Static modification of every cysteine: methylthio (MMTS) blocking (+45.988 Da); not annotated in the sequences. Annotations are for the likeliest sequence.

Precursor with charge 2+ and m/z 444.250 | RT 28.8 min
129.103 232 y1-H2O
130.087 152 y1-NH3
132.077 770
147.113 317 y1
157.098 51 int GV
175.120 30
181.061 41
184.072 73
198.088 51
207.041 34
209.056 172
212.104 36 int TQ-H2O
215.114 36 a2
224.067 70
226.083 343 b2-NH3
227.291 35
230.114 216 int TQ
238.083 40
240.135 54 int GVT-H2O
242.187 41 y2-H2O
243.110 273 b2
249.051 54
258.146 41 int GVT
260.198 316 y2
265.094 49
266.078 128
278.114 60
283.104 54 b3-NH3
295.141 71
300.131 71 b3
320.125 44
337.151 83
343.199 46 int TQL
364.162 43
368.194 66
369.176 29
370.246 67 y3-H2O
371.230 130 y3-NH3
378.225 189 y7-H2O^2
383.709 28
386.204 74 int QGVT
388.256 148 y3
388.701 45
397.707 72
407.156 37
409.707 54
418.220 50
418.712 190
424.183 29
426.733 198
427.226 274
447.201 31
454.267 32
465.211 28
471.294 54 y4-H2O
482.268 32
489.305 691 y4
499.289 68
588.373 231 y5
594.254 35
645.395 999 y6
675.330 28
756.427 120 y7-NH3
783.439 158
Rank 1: NQGVTQLK
How sure: 0.99
Theoretical neutral mass: 886.4872 Da; Matched intensity: 60%; Observed mass: 886.485 Da; Cleavage: one end was not made by the enzyme; Residues whose order the peaks leave open: N1-Q2

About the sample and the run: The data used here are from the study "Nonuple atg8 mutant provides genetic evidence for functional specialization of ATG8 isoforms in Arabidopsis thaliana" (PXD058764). Sample organism: Arabidopsis thaliana. Proteins were cut into peptides with trypsin. MS2 spectra: HCD, acquired on Orbitrap Exploris 480.